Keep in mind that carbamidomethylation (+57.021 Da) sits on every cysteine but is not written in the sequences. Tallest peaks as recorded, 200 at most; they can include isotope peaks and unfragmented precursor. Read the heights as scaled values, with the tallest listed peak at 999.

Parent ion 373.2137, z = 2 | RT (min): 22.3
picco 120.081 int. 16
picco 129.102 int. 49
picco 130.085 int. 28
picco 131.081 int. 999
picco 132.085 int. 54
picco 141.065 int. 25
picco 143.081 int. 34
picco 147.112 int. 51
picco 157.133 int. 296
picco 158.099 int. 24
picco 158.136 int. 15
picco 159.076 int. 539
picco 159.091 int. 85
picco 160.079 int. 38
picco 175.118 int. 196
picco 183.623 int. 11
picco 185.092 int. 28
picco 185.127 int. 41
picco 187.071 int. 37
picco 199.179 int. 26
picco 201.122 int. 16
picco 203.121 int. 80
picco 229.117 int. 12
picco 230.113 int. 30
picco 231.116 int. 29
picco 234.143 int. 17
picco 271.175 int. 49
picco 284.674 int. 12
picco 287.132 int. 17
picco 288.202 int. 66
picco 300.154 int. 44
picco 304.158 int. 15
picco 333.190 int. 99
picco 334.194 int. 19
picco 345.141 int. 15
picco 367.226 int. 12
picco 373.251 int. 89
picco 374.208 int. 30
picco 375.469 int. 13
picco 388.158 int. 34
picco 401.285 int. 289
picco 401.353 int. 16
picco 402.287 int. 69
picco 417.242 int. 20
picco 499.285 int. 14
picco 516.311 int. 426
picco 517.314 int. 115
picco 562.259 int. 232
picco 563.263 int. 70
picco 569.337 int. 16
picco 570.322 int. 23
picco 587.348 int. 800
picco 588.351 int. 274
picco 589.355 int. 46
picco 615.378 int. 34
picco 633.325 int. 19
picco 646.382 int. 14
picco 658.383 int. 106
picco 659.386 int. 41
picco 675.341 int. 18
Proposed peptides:
1. SAADLIR | firm, 99%
PTMs: none
Monoisotopic mass: 744.4130 Da
Mass error: -0.2 ppm
Bonds covered: 6 of 6
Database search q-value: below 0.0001
Protein match: RTP1_C1 domain-containing protein (ekl-6, Q22528)
Protein's organism: Caenorhabditis elegans
Measured neutral mass: 744.413 Da
Interpreted peaks: y1 175.118 | y2 288.202 | y3 401.285 | y4 516.311 | y5 587.348 | y6 658.383 | b2 159.076 | b3 230.113 | b4 345.141 | y2-NH3 271.175 | y4-NH3 499.285 | y5-H2O 569.337 | y5-NH3 570.322 | b2-H2O 141.065 | a2 131.081 | int AA 143.081 | int AD 187.071 | int DL-CO 201.122 | int DL 229.117 | int ADL 300.154 | a2 M+1 132.085 | b2 M+1 160.079 | y3 M+1 402.287 | y4 M+1 517.314 | y5 M+1 588.351 | y5 M+2 589.355 | y6 M+1 659.386

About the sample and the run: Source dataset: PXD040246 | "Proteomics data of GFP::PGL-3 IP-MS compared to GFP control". Taxon: Caenorhabditis elegans. Conditions of this sample: material: embryos; treatment: heat stress (26 °C); extract: GFP-Trap immunoprecipitation. Peptides were generated by digestion with trypsin. The peptide ions were fragmented by HCD; the mass spectrometer was Orbitrap Exploris 480.